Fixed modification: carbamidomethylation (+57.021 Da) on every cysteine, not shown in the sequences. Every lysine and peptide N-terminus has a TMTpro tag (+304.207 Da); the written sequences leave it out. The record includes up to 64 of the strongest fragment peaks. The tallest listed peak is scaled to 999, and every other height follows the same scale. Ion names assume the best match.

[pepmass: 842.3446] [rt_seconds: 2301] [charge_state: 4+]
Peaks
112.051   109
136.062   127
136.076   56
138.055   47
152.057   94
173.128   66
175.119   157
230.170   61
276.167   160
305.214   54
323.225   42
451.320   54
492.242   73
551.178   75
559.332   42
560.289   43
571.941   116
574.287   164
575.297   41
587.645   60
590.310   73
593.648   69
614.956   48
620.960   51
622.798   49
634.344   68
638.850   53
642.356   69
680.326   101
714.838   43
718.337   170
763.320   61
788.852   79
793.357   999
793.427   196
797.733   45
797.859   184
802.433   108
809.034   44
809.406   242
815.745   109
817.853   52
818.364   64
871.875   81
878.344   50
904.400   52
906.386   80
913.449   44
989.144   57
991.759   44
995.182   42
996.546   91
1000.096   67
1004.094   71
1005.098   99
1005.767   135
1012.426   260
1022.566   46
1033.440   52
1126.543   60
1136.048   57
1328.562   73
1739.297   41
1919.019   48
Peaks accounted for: 175.119: y1, 276.167: y2, 305.214: tag ion, 492.242: y4, 574.287: b9²⁺, 680.326: b11²⁺, 714.838: b12-H3PO4²⁺, 718.337: y6, 817.853: precursor-H3PO4⁴⁺, 871.875: y15-H3PO4²⁺, 904.400: y8, 1033.440: y9, 1328.562: y12-H3PO4
Putative IDs:
1) GGRAEGEGEPDS(ph)EREPES(ph)EGEPESETR (strong)
Modified residues: phosphorylation on S12 and phosphorylation on S18
Theoretical neutral mass: 3365.3531 Da
Mass error: -1.1 ppm
Explained intensity: 20%
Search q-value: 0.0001

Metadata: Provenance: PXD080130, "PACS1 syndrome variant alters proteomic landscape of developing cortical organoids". Origin (species): Homo sapiens. Sample details: material: cortical organoids. The protein sample was treated with trypsin for digestion. Data were collected with HCD fragmentation on Orbitrap Fusion Lumos.